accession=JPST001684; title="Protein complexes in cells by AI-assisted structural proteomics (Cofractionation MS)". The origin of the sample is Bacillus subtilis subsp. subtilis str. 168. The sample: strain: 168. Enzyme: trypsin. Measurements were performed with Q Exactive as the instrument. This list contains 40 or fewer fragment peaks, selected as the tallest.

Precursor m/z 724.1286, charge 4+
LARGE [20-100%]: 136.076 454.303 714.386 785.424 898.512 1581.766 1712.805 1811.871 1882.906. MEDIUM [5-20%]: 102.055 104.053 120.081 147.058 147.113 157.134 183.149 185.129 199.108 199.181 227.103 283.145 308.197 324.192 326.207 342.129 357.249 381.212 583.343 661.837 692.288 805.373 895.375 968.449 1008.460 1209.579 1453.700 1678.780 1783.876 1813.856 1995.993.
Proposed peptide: SGALRDMVQNHIMQMVALLAMEPPIK
Confidence in the match: 99%
PTMs: none
Elemental formula: C125H213N35O35S4
Theoretical neutral mass: 2892.4846 Da
Precursor mass error: +0.2 ppm
Explained intensity: 79%
Cleavages seen: 14 of 25
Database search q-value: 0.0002
Protein's organism: Bacillus subtilis
Observed mass: 2892.485 Da
Labelled peaks: {"Imm-E": 102.055, "Imm-M": 104.053, "y1": 147.113, "int AL-CO": 157.134, "int AL": 185.129, "int EP-CO": 199.108, "int EP": 227.103, "int PPI": 308.197, "y3": 357.249, "y4": 454.303, "y5": 583.343, "b12++": 661.837, "y6": 714.386, "y7": 785.424, "y8": 898.512, "b11": 1209.579, "b13": 1453.700, "b14": 1581.766, "b15": 1712.805, "a16": 1783.876, "b16": 1811.871, "b17": 1882.906, "b18": 1995.993}